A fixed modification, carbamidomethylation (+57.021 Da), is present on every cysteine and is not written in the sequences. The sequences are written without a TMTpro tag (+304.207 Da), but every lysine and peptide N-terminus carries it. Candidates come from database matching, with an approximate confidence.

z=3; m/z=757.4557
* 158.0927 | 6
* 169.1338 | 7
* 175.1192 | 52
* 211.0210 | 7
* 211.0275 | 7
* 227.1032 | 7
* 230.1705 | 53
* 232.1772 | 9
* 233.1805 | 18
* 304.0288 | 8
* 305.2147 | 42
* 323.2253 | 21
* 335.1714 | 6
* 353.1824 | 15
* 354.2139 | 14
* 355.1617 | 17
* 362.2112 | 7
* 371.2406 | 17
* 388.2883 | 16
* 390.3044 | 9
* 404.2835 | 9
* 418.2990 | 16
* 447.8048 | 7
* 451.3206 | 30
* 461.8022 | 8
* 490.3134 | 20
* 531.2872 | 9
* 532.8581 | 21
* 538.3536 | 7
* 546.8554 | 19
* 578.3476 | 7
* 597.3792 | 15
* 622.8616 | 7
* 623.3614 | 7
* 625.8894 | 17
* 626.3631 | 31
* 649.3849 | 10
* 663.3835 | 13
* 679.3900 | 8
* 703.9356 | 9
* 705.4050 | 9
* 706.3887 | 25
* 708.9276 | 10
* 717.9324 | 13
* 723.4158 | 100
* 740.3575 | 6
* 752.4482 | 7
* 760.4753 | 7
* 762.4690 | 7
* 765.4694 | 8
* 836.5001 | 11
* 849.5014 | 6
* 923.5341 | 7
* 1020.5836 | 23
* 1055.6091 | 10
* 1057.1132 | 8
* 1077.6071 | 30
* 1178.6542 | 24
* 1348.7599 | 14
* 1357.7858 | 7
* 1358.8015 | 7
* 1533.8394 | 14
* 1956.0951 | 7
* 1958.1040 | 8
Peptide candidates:
- KGQGLTGPSLPPGTPVR | 0.99
Modifications: only the fixed ones; Elemental formula: C89[13C]14H174N24[15N]4O28; Intensity explained: 56%; Cleavages seen: 12 of 16; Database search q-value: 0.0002; From protein: Peroxisomal bifunctional enzyme (Ehhadh, P07896); Protein positions: 534-550; Species: Rattus norvegicus; Order taken from the database: G2-Q3, P12-T14, P15-V16
Ions assigned:
* 158.0927 | 6 y1-NH3
* 169.1338 | 7 ?
* 175.1192 | 52 y1
* 211.0210 | 7 ?
* 211.0275 | 7 ?
* 227.1032 | 7 ?
* 230.1705 | 53 ?
* 232.1772 | 9 ?
* 233.1805 | 18 ?
* 304.0288 | 8 ?
* 305.2147 | 42 tag ion
* 323.2253 | 21 ?
* 335.1714 | 6 ?
* 353.1824 | 15 PPGT internal
* 354.2139 | 14 y3-NH3
* 355.1617 | 17 ?
* 362.2112 | 7 y7++
* 371.2406 | 17 y3
* 388.2883 | 16 ?
* 390.3044 | 9 ?
* 404.2835 | 9 ?
* 418.2990 | 16 ?
* 447.8048 | 7 ?
* 451.3206 | 30 ?
* 461.8022 | 8 b3++
* 490.3134 | 20 b4++
* 531.2872 | 9 ?
* 532.8581 | 21 ?
* 538.3536 | 7 ?
* 546.8554 | 19 b5++
* 578.3476 | 7 ?
* 597.3792 | 15 b6++
* 622.8616 | 7 ?
* 623.3614 | 7 ?
* 625.8894 | 17 b7++
* 626.3631 | 31 y6
* 649.3849 | 10 ?
* 663.3835 | 13 ?
* 679.3900 | 8 ?
* 703.9356 | 9 ?
* 705.4050 | 9 y7-H2O
* 706.3887 | 25 y7-NH3
* 708.9276 | 10 b9-H2O++
* 717.9324 | 13 b9++
* 723.4158 | 100 y7
* 740.3575 | 6 ?
* 752.4482 | 7 ?
* 760.4753 | 7 ?
* 762.4690 | 7 ?
* 765.4694 | 8 b10-H2O++
* 836.5001 | 11 y8
* 849.5014 | 6 ?
* 923.5341 | 7 y9
* 1020.5836 | 23 y10
* 1055.6091 | 10 ?
* 1057.1132 | 8 ?
* 1077.6071 | 30 y11
* 1178.6542 | 24 y12
* 1348.7599 | 14 y14
* 1357.7858 | 7 ?
* 1358.8015 | 7 ?
* 1533.8394 | 14 y16
* 1956.0951 | 7 ?
* 1958.1040 | 8 ?

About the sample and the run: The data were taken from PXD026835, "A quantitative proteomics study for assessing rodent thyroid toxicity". Sample from Rattus norvegicus. Sample conditions: strain: Wistar (RjHan:WI), male; material: liver; fraction: 1. Proteolytic enzyme: trypsin. Fragment spectra were generated by HCD and measured on Q Exactive HF.